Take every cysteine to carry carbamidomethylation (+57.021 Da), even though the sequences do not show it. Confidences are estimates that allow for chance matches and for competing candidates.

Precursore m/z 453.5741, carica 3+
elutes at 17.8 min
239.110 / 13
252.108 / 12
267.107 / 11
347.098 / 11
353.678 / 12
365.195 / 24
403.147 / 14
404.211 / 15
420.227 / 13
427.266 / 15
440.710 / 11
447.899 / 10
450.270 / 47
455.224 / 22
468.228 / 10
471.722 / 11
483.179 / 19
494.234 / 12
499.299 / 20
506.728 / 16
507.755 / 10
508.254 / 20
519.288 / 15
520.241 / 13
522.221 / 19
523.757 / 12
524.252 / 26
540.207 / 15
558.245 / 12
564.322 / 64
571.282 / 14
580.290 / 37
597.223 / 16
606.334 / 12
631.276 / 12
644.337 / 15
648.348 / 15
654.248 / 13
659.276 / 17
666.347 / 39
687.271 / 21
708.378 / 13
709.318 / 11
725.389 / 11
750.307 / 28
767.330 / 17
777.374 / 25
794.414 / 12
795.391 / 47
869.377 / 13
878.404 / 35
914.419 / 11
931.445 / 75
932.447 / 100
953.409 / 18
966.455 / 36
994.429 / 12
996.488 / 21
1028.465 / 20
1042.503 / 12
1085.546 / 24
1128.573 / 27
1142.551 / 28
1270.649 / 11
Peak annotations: NH internal 252.108 | HE internal 267.107 | INH internal 365.195 | ETDG internal 403.147 | b(4)+ 427.266 | parent-NH3+++ 447.899 | y(4)+ 450.270 | b(8)++ 455.224 | HETD internal 483.179 | INHE internal 494.234 | b(5)+ 564.322 | y(10)-H2O++ 571.282 | y(10)++ 580.290 | y(11)++ 644.337 | y(6)+ 666.347 | b(7)+ 794.414 | y(7)+ 795.391 | y(8)+ 932.447 | b(9)+ 966.455 | y(10)-NH3+ 1142.551 | y(11)-NH3+ 1270.649
Putative peptide: AKINHETDGFVK
P(correct): 0.99
Calculated monoisotopic mass: 1357.6990 Da
Error: +1.1 ppm
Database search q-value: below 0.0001
Protein match: Dihydrolipoyl dehydrogenase (CCNA_00346, A0A0H3C3C8)
Protein's organism: Caulobacter vibrioides
Neutral mass: 1357.700 Da
Order not shown by the fragments: I3-N4, F10-K12

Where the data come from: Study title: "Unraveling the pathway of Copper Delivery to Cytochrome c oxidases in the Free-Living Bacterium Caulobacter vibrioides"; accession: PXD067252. Species: Caulobacter vibrioides NA1000. Recorded for this sample: strain: NA1000; material: whole cells. Protease for the digest: trypsin. Analysis was carried out on timsTOF Pro.